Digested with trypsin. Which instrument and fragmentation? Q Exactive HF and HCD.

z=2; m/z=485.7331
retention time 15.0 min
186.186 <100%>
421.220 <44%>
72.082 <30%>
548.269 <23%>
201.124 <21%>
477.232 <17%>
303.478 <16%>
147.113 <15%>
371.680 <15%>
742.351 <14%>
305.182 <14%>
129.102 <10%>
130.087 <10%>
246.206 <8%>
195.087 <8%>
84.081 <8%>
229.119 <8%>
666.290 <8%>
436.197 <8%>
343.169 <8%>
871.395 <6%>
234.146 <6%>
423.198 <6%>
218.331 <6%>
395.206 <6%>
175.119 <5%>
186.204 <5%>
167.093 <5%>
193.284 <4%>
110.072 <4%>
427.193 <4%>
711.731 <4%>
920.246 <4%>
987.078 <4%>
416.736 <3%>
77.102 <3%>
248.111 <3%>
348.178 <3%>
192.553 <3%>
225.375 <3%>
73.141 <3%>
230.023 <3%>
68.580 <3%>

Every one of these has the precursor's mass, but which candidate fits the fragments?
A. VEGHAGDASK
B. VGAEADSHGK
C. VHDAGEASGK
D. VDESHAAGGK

Answer: A
How many b and y ions does each candidate match? 13 for A, 3 for B, 5 for C and 3 for D.

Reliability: 0.99
Marked peaks: immonium V = 72.082 | immonium K-17 = 84.081 | immonium H = 110.072 | y1-18 = 129.102 | y1-17 = 130.087 | y1 = 147.113 | internal GH-28 = 167.093 | internal GH = 195.087 | a2 = 201.124 | b2 = 229.119 | y2 = 234.146 | y3 = 305.182 | y7^2 = 343.169 | y8^2 = 371.680 | a4 = 395.206 | b4 = 423.198 | y9-18^2 = 427.193 | y9^2 = 436.197 | y5 = 477.232 | y6 = 548.269 | b7 = 666.290 | y8 = 742.351 | y9 = 871.395